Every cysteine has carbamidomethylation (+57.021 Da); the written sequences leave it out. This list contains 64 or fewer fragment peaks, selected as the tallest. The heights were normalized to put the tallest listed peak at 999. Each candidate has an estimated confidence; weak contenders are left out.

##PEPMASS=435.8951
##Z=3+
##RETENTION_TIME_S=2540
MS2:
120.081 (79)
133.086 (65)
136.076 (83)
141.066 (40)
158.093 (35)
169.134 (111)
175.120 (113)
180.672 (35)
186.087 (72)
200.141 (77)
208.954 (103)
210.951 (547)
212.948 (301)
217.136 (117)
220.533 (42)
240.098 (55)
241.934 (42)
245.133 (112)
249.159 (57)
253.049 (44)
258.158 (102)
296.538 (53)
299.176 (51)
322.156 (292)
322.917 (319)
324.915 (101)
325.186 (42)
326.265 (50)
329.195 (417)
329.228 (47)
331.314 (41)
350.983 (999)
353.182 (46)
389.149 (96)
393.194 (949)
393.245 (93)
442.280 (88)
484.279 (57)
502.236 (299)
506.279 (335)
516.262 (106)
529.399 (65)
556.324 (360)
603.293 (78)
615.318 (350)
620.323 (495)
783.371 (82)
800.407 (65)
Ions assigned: 175.120 y1, 322.156 y2, 393.194 y3, 506.279 y4, 620.323 y5, 245.133 b2, 502.236 b4, 615.318 b5, 800.407 b7, 158.093 y1-NH3, 258.158 y2-CH4SO, 329.195 y3-CH4SO, 442.280 y4-CH4SO, 556.324 y5-CH4SO, 603.293 y5-NH3, 783.371 b7-NH3, 217.136 a2, 186.087 AN internal, 389.149 MEQ internal
Suggested sequence: LMEQLANLAM[+15.9949]R
How sure: 0.50
Lower-ranked matches: LMEQLANIAM[+15.9949]R, probability 0.50
The sequence fits with Ile and with Leu.

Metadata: This one is from Homo sapiens. The proteins were cleaved with trypsin. Fragmentation method: HCD.